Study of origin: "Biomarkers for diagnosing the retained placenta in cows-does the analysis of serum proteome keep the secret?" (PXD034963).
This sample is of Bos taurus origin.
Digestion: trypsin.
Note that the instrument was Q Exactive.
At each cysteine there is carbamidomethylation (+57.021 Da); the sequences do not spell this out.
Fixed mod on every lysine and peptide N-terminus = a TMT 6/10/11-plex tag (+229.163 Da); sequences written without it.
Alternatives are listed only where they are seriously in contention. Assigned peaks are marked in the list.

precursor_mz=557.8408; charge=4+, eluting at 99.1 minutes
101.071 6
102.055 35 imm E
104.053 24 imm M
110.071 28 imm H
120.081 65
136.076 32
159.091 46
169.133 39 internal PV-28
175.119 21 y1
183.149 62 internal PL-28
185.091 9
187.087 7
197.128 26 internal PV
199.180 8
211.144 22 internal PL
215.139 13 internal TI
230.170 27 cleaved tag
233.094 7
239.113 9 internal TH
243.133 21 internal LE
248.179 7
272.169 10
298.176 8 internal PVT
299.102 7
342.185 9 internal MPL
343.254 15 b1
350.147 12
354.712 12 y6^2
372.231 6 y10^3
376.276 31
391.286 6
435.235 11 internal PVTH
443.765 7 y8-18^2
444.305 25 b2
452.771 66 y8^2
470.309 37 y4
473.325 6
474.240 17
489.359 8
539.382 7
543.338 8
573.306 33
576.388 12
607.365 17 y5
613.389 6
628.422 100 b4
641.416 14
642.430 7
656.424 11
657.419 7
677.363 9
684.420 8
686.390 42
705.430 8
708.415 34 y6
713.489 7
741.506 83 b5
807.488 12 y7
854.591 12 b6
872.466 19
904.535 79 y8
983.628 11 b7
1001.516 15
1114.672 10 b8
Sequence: ITIALLEMPLPVTHPVVR - very high, 99%
PTMs: only the fixed ones | Elemental formula: C101[13C]4H179N24[15N]O25S | Calculated mass: 2227.3329 Da | Mass error: +0.5 ppm | Share of listed intensity explained: 64% | Backbone bonds with an ion: 13 of 17 | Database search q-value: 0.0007 | Source protein: Alpha-2-macroglobulin (A2M, Q7SIH1) | Protein's organism: Bos taurus | Observed mass: 2227.334 Da